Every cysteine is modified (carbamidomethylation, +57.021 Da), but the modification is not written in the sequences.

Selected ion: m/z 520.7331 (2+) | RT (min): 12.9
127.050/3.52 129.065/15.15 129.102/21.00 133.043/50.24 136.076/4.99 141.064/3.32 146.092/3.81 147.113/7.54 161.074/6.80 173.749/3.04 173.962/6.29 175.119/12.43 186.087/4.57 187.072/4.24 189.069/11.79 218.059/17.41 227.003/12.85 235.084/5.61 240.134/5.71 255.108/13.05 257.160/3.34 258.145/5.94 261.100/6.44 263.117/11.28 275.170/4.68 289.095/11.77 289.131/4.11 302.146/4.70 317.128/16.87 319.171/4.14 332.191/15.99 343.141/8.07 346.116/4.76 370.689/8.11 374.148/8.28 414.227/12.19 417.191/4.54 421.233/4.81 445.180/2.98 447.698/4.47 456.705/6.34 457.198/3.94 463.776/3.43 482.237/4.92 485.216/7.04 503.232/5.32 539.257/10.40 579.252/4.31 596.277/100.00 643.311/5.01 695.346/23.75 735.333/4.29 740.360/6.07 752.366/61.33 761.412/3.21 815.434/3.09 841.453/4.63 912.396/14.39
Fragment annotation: 175.119 -> y1, 319.171 -> y3, 482.237 -> y4, 539.257 -> y5, 596.277 -> y6, 695.346 -> y7, 752.366 -> y8, 912.396 -> y9, 456.705 -> y9++, 129.065 -> b2, 289.095 -> b3, 346.116 -> b4, 445.180 -> b5, 302.146 -> y3-NH3, 579.252 -> y6-NH3, 735.333 -> y8-NH3, 447.698 -> y9-H2O++, 261.100 -> a3, 417.191 -> a5, 218.059 -> internal CG, 317.128 -> internal CGV, 374.148 -> internal CGVG, 133.043 -> immonium C(cam), 136.076 -> immonium Y
Best candidate: GACGVGGYGSR, near certain, 99%
Calculated mass: 1039.4505 Da
Share of listed intensity explained: 63%
Cleavages seen: 8 of 10
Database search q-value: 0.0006
Organism: Homo sapiens
Observed mass: 1039.452 Da
Order not fixed by the main ion series: G1-A2, G9-S10

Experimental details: Biological source: Homo sapiens. Sample details: treatment: bait: KAT6A-P300 fusion. The protease here was trypsin. Spectra from Orbitrap Exploris 480, fragmentation method HCD.